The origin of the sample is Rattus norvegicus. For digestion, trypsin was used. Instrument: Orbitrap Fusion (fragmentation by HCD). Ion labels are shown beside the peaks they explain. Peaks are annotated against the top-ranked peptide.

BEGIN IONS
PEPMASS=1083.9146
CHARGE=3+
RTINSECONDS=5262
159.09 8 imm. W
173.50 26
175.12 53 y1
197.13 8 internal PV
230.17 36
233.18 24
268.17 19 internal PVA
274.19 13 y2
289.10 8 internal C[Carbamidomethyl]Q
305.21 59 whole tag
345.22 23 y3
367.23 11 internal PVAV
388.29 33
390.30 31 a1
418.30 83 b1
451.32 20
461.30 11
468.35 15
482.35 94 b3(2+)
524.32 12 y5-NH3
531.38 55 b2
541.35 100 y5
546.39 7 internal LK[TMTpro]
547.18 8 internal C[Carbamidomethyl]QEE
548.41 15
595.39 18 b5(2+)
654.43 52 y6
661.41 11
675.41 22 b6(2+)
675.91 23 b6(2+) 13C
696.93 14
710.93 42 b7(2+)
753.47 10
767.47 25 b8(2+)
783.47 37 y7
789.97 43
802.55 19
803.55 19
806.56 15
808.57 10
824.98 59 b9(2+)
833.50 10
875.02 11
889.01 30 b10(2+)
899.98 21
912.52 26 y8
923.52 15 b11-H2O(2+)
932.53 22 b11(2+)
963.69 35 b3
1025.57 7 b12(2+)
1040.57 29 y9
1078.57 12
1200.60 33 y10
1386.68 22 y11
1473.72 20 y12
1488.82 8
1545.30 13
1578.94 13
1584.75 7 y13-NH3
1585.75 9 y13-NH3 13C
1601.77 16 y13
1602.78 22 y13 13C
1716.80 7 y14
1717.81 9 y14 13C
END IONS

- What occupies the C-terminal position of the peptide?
  Arginine, written R.

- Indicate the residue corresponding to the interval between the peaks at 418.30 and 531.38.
  gap=113.08; residue=leucine or isoleucine (L/I); residue mass=113.08

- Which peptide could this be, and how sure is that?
  #1 [TMTpro]-LLK[TMTpro]PEC[Carbamidomethyl]ALDQSWC[Carbamidomethyl]QEELPVAVR: 0.99

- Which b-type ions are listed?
  b1, b2, b3, b5, b6, b7, b8, b9, b10, b11 and b12.